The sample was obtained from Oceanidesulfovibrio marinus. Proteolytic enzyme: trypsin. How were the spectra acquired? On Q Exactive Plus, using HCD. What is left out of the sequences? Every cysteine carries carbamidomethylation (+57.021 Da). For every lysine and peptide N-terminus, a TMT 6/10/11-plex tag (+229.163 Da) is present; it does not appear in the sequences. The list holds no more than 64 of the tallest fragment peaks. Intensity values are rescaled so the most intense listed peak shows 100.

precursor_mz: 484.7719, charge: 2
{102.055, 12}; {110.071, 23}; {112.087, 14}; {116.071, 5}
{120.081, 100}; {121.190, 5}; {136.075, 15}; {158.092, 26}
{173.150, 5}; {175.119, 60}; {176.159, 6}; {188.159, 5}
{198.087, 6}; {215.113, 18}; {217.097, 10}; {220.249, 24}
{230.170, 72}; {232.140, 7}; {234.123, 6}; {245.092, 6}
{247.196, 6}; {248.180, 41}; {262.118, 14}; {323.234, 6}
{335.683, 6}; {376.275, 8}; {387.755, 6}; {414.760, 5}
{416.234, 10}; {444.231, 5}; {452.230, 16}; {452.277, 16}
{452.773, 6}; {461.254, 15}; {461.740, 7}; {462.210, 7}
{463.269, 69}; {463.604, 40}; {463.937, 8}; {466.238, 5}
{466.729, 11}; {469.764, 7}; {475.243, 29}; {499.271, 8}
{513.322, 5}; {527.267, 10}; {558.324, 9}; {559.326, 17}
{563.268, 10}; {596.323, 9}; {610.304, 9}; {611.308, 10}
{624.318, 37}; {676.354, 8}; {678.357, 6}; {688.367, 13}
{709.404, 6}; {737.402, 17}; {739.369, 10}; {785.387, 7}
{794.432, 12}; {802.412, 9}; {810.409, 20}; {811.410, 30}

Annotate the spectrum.
112.087 is immonium R-NH3; 136.075 is immonium Y; 158.092 is y1-NH3; 175.119 is y1; 215.113 is y2-NH3; 230.170 is tag ion; 232.140 is y2; 461.254 is b3; 596.323 is a4; 624.318 is b4; 709.404 is a5; 737.402 is b5

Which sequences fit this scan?
SGSYLGR (confidence 0.95)

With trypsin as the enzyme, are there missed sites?
No missed sites.

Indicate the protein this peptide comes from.
Elongation factor P (efp, A0A6P1ZJR4), residues 178 to 184.

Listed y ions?
y1 and y2.